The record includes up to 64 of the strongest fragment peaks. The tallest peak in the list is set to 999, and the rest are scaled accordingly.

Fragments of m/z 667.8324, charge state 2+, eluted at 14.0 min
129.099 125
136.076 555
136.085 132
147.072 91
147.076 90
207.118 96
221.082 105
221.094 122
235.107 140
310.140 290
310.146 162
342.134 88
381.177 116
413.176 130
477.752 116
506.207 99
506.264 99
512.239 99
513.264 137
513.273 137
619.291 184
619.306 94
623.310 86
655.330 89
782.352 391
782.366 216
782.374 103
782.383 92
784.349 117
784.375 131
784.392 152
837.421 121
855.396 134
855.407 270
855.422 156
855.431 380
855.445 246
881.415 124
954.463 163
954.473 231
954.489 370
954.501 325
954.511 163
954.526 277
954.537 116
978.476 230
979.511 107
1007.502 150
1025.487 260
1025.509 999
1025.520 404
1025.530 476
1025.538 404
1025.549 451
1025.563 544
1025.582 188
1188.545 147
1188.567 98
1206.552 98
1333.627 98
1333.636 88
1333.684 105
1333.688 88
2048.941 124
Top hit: KSINPDEAVAYGA - 99%
Modifications: none; Monoisotopic mass: 1333.6514 Da; Bond coverage: 8 of 12; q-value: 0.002
Fragment assignments:
ion	m/z
imm. Y	136.076
y2	147.076
y3	310.140
int. PDE	342.134
y4	381.177
b9(2+)	477.752
int. PDEAV	512.239
b10(2+)	513.264
b12(2+)	623.310
b6	655.330
b7	784.392
b8-H2O	837.421
b8	855.422
b9	954.489
b10-H2O	1007.502
b10	1025.530
y12-H2O	1188.545
b11	1188.567
y12	1206.552

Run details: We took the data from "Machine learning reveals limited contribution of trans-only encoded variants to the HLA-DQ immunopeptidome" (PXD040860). The sample derives from Homo sapiens. Experimental condition: run type: fraction series; strain: IHW09023; material: HLA-homozygous B lymphoblastoid cells; medium: RPMI with 15% fetal bovine serum and sodium pyruvate; extract: HLA-DQ-bound peptides (SPVL3 antibody affinity eluate); fraction: RP-HPLC fraction 18. No protease was used to prepare these peptides. The peptides were measured on TripleTOF 5600.